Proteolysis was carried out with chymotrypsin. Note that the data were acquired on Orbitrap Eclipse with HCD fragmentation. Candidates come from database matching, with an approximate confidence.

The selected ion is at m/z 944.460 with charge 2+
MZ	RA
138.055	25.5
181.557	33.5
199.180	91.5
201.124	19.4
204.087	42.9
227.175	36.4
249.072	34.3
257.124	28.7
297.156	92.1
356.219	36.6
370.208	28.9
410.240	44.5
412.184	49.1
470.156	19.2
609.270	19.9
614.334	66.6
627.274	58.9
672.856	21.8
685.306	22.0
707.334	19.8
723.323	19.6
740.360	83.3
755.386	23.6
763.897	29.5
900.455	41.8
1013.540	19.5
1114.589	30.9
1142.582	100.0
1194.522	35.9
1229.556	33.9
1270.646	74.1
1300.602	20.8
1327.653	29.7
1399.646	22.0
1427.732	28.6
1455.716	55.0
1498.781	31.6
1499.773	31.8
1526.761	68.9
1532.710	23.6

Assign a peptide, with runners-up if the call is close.
1) LIEMEQRLEQGQAIDD 0.99

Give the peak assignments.
a(2) 199.180; b(2) 227.175; y(2) 249.072; internal GQA 257.124; b(3) 356.219; internal GQAI 370.208; b(13)-NH3^2 755.386; b(13)^2 763.897; b(7) 900.455; b(8) 1013.540; a(9) 1114.589; b(9) 1142.582; b(10) 1270.646; b(11) 1327.653; a(12) 1427.732; b(12) 1455.716; b(13) 1526.761; y(13) 1532.710

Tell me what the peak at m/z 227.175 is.
Assignment for m/z 227.175: b(2), i.e. the first 2 residues (LI), charge 1+.